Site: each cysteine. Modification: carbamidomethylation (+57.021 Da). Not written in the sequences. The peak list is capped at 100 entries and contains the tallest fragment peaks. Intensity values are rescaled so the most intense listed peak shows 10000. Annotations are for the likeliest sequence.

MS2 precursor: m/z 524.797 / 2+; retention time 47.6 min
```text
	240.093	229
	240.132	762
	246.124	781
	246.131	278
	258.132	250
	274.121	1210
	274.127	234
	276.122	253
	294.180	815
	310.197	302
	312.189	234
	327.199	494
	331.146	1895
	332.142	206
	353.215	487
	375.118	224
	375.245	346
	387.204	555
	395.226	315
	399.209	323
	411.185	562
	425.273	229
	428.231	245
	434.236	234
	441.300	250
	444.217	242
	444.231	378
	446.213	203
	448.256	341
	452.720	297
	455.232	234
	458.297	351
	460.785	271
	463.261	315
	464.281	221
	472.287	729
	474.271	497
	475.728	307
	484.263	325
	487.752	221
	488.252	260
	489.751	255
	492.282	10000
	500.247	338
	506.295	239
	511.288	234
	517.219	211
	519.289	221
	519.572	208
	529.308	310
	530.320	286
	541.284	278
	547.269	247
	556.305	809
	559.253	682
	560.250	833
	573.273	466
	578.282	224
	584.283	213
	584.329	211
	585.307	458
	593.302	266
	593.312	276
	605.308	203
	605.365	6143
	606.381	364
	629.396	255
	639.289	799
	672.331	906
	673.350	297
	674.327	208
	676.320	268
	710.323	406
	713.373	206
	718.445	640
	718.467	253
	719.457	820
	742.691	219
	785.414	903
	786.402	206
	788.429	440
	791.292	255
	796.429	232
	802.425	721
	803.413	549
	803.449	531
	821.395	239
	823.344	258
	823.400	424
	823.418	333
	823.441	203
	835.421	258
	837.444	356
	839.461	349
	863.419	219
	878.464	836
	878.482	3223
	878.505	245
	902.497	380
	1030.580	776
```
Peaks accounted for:
y4: 492.282
y5 +L: 605.365
y6 +L: 718.445
y7 +C: 878.482
b3 +IGC: 331.146
b4 +L: 444.231
y4-H2O: 474.271
y5-H2O++: 294.180
CL-CO internal: 246.131
CL internal: 274.121
Likeliest peptide: IGCLLTR[Deamidated]SK
Match probability: 0.65

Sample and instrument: Derived from Chryseobacterium nematophagum. The sample: material: culture supernatant (secreted proteins); time: overnight culture; extract: TCA precipitation. For digestion, trypsin was used. What were the spectra measured on? timsTOF HT.